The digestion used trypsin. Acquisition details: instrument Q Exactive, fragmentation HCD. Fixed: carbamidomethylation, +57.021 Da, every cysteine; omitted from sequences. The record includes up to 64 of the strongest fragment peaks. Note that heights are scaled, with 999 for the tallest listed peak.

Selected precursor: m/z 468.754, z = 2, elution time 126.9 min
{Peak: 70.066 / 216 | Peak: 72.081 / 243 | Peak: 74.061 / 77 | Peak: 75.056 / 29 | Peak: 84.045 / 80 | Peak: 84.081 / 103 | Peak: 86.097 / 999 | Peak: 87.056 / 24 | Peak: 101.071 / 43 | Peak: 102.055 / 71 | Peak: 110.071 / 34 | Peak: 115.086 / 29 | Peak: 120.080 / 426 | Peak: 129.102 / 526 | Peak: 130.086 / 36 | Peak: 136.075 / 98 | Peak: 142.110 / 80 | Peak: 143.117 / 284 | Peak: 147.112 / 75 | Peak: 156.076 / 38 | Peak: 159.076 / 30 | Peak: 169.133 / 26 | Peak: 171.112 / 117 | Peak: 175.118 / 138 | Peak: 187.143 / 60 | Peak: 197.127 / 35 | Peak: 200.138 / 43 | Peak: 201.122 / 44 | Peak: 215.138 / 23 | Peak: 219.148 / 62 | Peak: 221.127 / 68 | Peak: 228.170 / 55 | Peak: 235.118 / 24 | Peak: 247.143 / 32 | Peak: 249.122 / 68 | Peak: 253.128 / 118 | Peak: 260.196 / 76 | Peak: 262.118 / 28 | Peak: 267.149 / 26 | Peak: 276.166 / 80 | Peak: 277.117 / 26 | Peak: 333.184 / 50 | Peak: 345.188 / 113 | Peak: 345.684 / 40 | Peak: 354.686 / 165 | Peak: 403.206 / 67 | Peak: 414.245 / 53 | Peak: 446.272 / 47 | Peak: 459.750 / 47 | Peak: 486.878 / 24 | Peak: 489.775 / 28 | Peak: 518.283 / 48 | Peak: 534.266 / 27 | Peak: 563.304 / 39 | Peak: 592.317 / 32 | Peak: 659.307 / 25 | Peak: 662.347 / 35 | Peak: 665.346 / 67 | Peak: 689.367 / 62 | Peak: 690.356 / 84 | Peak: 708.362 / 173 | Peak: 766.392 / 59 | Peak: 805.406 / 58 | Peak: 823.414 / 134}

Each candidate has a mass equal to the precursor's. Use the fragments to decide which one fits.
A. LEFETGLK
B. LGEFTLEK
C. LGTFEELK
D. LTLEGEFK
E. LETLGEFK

Answer: C (LGTFEELK). Series b and y, matched ions: 3 for A, 4 for B, 7 for C, 3 for D and 2 for E.

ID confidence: 99%
Fragment ions: 147.112 y1, 260.196 y2, 518.283 y4, 665.346 y5, 766.392 y6, 823.414 y7, 171.112 b2, 129.102 y1-H2O, 130.086 y1-NH3, 805.406 y7-H2O, 403.206 y7-H2O^2, 659.307 b6-H2O, 143.117 a2, 459.750 precursor-H2O^2, 159.076 int GT, 221.127 int TF-CO, 249.122 int TF, 277.117 int FE, 74.061 T immonium, 84.045 E-H2O immonium, 84.081 K-NH3 immonium, 86.097 L/I immonium, 102.055 E immonium, 120.080 F immonium